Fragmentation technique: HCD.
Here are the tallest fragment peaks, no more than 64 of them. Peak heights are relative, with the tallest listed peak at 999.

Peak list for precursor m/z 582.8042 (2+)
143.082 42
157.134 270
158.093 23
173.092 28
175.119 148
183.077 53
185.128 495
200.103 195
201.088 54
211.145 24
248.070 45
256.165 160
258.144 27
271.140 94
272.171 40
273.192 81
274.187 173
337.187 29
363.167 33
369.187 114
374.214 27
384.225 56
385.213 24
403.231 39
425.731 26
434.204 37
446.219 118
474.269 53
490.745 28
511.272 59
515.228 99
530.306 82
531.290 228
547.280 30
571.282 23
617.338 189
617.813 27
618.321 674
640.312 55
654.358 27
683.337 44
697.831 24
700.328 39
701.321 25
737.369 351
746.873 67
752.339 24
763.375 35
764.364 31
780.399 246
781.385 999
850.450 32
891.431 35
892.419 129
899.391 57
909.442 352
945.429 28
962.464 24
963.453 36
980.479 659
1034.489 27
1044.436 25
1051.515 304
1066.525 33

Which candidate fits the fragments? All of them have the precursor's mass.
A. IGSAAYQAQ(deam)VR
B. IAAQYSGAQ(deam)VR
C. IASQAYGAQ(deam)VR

Option B, IAAQYSGAQ(deam)VR. Per candidate, the matched b and y ions number 7 for A, 14 for B and 10 for C.

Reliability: near certain, 99%
Interpreted peaks: 143.082 = internal AA; 157.134 = a2; 158.093 = y1-NH3; 173.092 = internal AQ(deam)-CO; 175.119 = y1; 185.128 = b2; 200.103 = internal AQ; 201.088 = internal AQ(deam); 256.165 = b3; 271.140 = internal AAQ; 274.187 = y2; 363.167 = internal AQY; 384.225 = b4; 403.231 = y3; 434.204 = internal AAQY; 446.219 = y8-H2O++; 474.269 = y4; 490.745 = y9++; 531.290 = y5; 618.321 = y6; 763.375 = y7-H2O; 764.364 = y7-NH3; 781.385 = y7; 892.419 = y8-NH3; 909.442 = y8; 962.464 = y9-H2O; 963.453 = y9-NH3; 980.479 = y9; 1034.489 = y10-NH3; 1051.515 = y10